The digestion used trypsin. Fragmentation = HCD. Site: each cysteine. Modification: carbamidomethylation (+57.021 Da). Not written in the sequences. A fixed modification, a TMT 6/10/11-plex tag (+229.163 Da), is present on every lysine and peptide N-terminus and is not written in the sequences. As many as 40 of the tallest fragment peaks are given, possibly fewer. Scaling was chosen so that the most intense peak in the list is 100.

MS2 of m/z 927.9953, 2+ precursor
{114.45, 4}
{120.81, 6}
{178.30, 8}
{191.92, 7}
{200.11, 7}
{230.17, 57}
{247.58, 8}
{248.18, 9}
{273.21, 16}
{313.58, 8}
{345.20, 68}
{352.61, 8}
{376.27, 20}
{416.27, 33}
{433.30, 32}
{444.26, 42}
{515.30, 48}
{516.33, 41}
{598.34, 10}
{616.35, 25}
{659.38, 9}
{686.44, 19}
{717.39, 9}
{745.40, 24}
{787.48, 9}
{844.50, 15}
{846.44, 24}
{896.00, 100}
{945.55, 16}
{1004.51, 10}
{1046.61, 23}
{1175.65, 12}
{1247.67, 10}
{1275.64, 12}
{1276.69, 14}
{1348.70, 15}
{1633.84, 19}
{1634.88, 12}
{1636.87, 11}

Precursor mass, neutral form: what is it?
It comes to 1853.976 Da, via (m/z − 1.00728) × 2.

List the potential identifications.
* DVATETTGTGIM(ox)GK - 99%

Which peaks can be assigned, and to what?
ion	m/z
y(1)+	376.27
y(2)+	433.30
b(1)+	345.20
b(2)+	444.26
b(3)+	515.30
b(4)+	616.35
b(5)+	745.40
b(6)+	846.44
b(8)+	1004.51
y(3)-CH4SO+	516.33
y(5)-CH4SO+	686.44
y(7)-CH4SO+	844.50
y(8)-CH4SO+	945.55
y(10)-CH4SO+	1175.65
y(11)-CH4SO+	1276.69
b(4)-H2O+	598.34
a(2)+	416.27
precursor-CH4SO++	896.00
cleaved tag	230.17

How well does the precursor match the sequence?
Error -2.7 ppm vs. calculated m/z 927.9978.

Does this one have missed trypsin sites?
Count: 0.